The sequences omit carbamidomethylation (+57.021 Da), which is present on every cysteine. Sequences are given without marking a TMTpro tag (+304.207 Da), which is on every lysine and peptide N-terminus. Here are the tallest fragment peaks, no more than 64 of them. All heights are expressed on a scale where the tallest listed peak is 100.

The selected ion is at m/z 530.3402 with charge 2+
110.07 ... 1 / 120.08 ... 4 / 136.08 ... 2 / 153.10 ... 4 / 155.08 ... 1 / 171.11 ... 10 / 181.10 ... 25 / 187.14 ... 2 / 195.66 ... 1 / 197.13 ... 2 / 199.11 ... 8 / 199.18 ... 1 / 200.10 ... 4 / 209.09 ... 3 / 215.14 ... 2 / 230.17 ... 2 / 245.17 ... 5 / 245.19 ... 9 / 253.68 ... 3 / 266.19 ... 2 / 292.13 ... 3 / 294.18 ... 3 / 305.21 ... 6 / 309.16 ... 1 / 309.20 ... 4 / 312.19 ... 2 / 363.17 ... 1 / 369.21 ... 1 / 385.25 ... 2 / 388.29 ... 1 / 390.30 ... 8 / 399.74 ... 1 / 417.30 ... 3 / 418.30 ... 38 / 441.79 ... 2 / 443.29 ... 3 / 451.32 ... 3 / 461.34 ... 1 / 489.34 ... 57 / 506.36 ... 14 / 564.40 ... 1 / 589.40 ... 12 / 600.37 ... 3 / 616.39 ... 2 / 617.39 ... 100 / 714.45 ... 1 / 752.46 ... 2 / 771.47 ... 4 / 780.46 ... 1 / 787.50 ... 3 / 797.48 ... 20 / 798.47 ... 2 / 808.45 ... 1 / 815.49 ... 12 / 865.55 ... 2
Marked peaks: y2 +LL = 245.19, y4 +PT = 443.29, b1 +I = 418.30, b2 +A = 489.34, b3 +Q = 617.39, b4 +P = 714.45, b5 +T = 815.49, b3-17 = 600.37, b5-18 = 797.48, b5-17 = 798.47, a1 = 390.30, a2 = 461.34, a3 = 589.40, a5 = 787.50, internal PT-28 = 171.11, internal PT-18 = 181.10, internal TL-28 = 187.14, internal TL-18 = 197.13, internal PT = 199.11, internal AQ = 200.10, internal TL = 215.14, internal PTL-18 = 294.18, internal PTL = 312.19, intact tag = 305.21
Peptide matches:
- IAQPTLL, 85%
- none of these, 15%
Mods: only the fixed ones | Calculated monoisotopic mass: 1058.6660 Da | Bonds covered: 5 of 6 | Precursor neutral mass: 1058.666 Da | Peptide ends: one end was not made by the enzyme | Order not shown by the fragments: none

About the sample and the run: The biological source of the sample is Rattus norvegicus. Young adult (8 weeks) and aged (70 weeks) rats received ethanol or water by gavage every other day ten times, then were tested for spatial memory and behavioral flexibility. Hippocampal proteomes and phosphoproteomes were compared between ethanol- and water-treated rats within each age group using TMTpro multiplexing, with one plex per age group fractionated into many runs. Sample conditions: material: hippocampus; time: aged (70 weeks old at start); tmt mix: ethanol gavage and water gavage rats; fraction: 7. The digest was prepared with trypsin. The mass spectrometer was Q Exactive HF.